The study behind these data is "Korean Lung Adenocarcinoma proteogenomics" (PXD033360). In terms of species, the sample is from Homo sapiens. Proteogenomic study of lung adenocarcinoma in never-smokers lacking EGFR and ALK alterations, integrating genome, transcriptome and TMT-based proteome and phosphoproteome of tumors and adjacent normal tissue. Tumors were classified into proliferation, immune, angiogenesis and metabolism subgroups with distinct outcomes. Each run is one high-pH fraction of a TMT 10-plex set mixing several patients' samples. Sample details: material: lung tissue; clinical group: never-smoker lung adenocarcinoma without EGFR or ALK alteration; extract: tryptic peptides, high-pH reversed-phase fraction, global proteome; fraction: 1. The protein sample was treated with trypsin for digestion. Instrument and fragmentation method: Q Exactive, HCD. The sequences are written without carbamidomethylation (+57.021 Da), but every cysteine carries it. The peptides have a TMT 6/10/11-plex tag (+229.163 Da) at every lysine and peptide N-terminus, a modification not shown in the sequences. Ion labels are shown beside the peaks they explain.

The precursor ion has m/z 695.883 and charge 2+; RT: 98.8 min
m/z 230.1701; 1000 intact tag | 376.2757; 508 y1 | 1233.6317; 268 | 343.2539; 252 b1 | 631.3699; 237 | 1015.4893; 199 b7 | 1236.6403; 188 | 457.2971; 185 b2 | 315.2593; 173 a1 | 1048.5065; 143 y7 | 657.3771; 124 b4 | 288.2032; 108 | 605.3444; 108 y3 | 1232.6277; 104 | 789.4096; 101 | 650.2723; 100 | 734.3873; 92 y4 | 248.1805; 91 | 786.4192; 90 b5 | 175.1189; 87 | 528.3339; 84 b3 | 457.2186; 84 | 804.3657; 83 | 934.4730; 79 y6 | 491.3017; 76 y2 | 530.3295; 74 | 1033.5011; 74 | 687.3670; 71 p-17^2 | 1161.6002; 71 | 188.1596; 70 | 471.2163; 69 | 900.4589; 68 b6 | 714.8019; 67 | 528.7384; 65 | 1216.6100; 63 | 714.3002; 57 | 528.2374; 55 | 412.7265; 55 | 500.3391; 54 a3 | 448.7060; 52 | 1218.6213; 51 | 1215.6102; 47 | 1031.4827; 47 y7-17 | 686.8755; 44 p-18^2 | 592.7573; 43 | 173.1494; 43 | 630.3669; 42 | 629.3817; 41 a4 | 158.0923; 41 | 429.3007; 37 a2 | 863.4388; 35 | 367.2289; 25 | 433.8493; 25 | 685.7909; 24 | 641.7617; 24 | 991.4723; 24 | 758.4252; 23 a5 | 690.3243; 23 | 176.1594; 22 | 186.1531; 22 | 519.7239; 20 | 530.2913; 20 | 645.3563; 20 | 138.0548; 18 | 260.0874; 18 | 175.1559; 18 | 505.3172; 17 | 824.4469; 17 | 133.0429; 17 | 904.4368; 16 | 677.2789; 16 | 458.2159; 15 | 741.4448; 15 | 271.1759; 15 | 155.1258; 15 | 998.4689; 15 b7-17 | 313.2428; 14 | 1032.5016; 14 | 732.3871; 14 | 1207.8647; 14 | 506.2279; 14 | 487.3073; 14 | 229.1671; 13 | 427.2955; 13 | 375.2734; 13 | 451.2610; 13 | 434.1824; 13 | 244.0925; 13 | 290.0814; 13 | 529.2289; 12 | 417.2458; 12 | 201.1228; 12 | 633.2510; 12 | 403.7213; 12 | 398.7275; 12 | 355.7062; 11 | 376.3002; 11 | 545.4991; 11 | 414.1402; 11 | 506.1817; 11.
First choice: LNAEENDK
Certainty: 99%
Molecular formula: C53[13C]8H101N13[15N]2O21
Calculated monoisotopic mass: 1389.7506 Da
Intensity explained: 52%
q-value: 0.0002
Protein match: Nesprin-2 (SYNE2, Q8WXH0)
Species: Homo sapiens
Measured neutral mass: 1389.751 Da
Residues whose order the peaks leave open: none